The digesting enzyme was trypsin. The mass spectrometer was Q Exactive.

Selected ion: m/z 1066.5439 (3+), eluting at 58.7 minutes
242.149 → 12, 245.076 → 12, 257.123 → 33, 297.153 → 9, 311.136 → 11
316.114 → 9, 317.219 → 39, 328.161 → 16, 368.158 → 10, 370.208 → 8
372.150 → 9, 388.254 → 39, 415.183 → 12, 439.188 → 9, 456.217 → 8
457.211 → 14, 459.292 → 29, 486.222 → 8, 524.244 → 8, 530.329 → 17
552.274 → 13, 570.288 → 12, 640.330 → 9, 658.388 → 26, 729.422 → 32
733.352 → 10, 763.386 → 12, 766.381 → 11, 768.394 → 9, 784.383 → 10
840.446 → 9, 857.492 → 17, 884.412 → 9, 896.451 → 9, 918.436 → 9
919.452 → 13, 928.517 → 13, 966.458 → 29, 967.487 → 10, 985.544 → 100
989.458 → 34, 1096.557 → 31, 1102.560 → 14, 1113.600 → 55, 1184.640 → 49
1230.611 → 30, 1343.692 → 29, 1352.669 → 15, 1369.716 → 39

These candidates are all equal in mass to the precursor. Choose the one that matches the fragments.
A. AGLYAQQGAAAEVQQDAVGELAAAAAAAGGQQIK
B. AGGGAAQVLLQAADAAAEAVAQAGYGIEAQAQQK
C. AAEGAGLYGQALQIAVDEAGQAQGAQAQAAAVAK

C (AAEGAGLYGQALQIAVDEAGQAQGAQAQAAAVAK). Matching the b and y ions to the spectrum gives 5 for A, 0 for B and 19 for C.

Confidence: 99%
Fragment assignments: 242.149 internal LQ; 245.076 internal DE; 257.123 internal GQA; 311.136 b4-H2O; 316.114 internal DEA; 317.219 y3; 328.161 internal QAQ; 370.208 internal GQAL; 388.254 y4; 415.183 internal AVDE; 439.188 b6-H2O; 459.292 y5; 530.329 y6; 552.274 b7-H2O; 570.288 b7; 658.388 y7; 729.422 y8; 733.352 b8; 857.492 y9; 918.436 b10; 919.452 y20-NH3 2+; 928.517 y10; 985.544 y11; 989.458 b11; 1102.560 b12; 1113.600 y12; 1184.640 y13; 1230.611 b13; 1343.692 b14; 1369.716 y15